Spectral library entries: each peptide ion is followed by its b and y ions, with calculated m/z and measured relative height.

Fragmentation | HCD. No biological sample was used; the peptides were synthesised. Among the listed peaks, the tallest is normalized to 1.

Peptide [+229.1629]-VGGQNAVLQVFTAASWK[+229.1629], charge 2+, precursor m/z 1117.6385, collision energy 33
329.239 0.340 b1
376.276 0.940 y1
386.260 0.130 b2
443.282 0.090 b3
562.355 0.510 y2
571.340 0.260 b4
649.387 0.690 y3
685.383 0.400 b5
720.424 0.530 y4
756.420 0.700 b6
791.461 0.330 y5
855.489 1.000 b7
892.509 0.380 y6
968.573 0.660 b8
1039.577 0.850 y7
1096.631 0.580 b9
1138.646 0.460 y8
1195.700 0.440 b10
1266.704 0.310 y9
1342.768 0.200 b11
1379.788 0.400 y10
1443.816 0.070 b12
1478.857 0.120 y11
1585.890 0.150 b14

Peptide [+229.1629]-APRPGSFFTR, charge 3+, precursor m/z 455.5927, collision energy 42
175.119 0.790 y1
276.167 0.100 y2
277.684 0.210 b3^2+
301.207 1.000 b1
354.721 0.030 b5^2+
398.237 0.180 b6^2+
406.208 0.150 y7^2+
423.235 0.200 y3
471.772 0.230 b7^2+
532.785 0.180 y9^2+
545.306 0.100 b8^2+
570.303 0.190 y4
595.830 0.070 b9^2+
657.336 0.180 y5
714.357 0.330 y6
811.410 0.700 y7

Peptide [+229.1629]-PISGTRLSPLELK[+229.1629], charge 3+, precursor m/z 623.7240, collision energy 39
376.276 1.000 y1
414.773 0.175 y5^2+
421.258 0.350 b6^2+
440.307 0.375 b2
458.289 0.050 y6^2+
489.360 0.825 y2
521.316 0.150 b8^2+
527.339 0.175 b3
584.361 0.200 b4
618.402 0.750 y3
626.385 0.125 b10^2+
671.916 0.125 y10^2+
685.408 0.125 b5
690.906 0.475 b11^2+
715.432 0.350 y11^2+
731.486 0.225 y4
747.448 0.125 b12^2+
771.974 0.150 y12^2+
828.539 0.600 y5
915.571 0.225 y6
1028.655 0.100 y7

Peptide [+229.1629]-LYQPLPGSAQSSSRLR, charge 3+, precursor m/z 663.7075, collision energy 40
175.119 0.200 y1
288.203 0.030 y2
343.254 0.290 b1
353.204 0.010 y6^2+
417.233 0.020 y7^2+
444.304 0.010 y3
452.752 0.020 y8^2+
496.268 0.020 y9^2+
506.318 0.520 b2
531.336 0.010 y4
573.305 0.240 y11^2+
618.368 0.030 y5
629.847 0.020 y12^2+
634.376 1.000 b3
678.373 0.080 y13^2+
705.400 0.050 y6
731.429 0.050 b4
742.402 0.010 y14^2+
823.934 0.050 y15^2+
833.459 0.020 y7
844.513 0.180 b5
851.460 0.020 b14^2+
904.496 0.020 y8
908.002 0.020 b15^2+
991.528 0.030 y9
1048.549 0.030 y10
1145.602 0.220 y11
1258.686 0.010 y12
1355.739 0.040 y13

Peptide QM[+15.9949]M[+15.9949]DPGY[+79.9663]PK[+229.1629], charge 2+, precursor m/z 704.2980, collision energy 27
276.101 0.070 b2
376.276 0.020 y1
423.137 0.030 b3
435.720 0.300 y5^2+
473.328 1.000 y2
493.233 0.030 y6^2+
538.164 0.090 b4
566.751 0.030 y7^2+
640.269 0.030 y8^2+
716.358 0.040 y3
773.380 0.070 y4
870.432 0.420 y5
935.267 0.070 b7
985.459 0.050 y6
1132.495 0.030 y7

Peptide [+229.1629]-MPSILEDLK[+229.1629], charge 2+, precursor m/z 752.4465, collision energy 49
361.211 1.000 b1
376.276 0.670 y1
458.263 0.070 b2
489.360 0.690 y2
545.295 0.280 b3
604.387 0.190 y3
658.380 0.100 b4
733.429 0.110 y4
771.464 0.040 b5
846.513 0.090 y5
900.506 0.020 b6
1015.533 0.050 b7
1046.630 0.020 y7
1143.682 0.040 y8

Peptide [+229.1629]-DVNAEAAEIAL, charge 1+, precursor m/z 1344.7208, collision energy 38
345.197 1.000 b1
444.266 0.390 b2
445.266 0.150 y4
558.308 0.680 b3
629.346 0.420 b4
758.388 0.710 b5
829.425 0.430 b6
900.462 0.250 b7
901.463 0.460 y9
1029.505 0.180 b8

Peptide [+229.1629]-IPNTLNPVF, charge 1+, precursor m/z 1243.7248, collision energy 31
265.155 0.020 y2
343.254 0.900 b1
362.207 0.130 y3
440.307 0.030 b2
476.250 0.100 y4
554.350 0.140 b3
655.398 0.410 b4
768.482 0.470 b5
882.525 1.000 b6
901.478 0.250 y8
979.577 0.090 b7
1078.646 0.150 b8

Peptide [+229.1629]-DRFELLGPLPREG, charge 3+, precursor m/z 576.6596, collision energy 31
205.082 0.030 y2
251.153 0.210 b2^2+
324.687 0.040 b3^2+
334.690 0.230 y6^2+
345.197 0.100 b1
363.201 0.080 y7^2+
389.208 0.740 b4^2+
419.743 0.040 y8^2+
445.750 0.340 b5^2+
458.236 0.400 y4
502.292 0.550 b6^2+
530.803 0.570 b7^2+
571.320 0.250 y5
579.329 0.340 b8^2+
635.871 1.000 b9^2+
668.373 0.420 y6
684.398 0.040 b10^2+
692.391 0.130 y12^2+
725.394 0.720 y7
777.409 0.040 b4
838.478 0.210 y8
890.493 0.030 b5
951.562 0.180 y9
1003.577 0.050 b6
1060.599 0.060 b7
1227.673 0.040 y11